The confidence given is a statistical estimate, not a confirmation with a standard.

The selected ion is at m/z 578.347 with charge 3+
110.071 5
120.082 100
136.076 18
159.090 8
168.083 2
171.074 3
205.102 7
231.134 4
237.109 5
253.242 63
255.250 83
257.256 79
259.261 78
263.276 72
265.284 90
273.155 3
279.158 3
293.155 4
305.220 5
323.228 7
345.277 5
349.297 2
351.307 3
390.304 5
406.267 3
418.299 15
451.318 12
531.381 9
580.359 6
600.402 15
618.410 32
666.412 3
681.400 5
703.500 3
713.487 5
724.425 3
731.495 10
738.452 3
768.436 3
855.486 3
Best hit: (+304.21)-IISIFSSTEK(+304.21), almost certain
Molecular formula: C67[13C]14H135N13[15N]4O23
Intensity explained: 28%
Bond coverage: 8 of 9
Neutral mass: 1732.019 Da
Interpreted peaks: 120.082 -> imm(F); 390.304 -> a1+; 418.299 -> b1+; 451.318 -> y1+; 531.381 -> b2+; 580.359 -> y2+; 600.402 -> b3-H2O+; 618.410 -> b3+; 681.400 -> y3+; 703.500 -> a4+; 713.487 -> b4-H2O+; 731.495 -> b4+; 768.436 -> y4+

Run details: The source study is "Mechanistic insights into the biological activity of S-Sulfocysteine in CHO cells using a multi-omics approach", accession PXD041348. The biological material was derived from Cricetulus griseus. Sample conditions: run type: fraction series; strain: CHO-K1 GS; material: cells; extract: tryptic peptides, high pH reversed-phase fraction; fraction: fraction 4. enzyme=trypsin. Mass spectrometer: timsTOF Pro.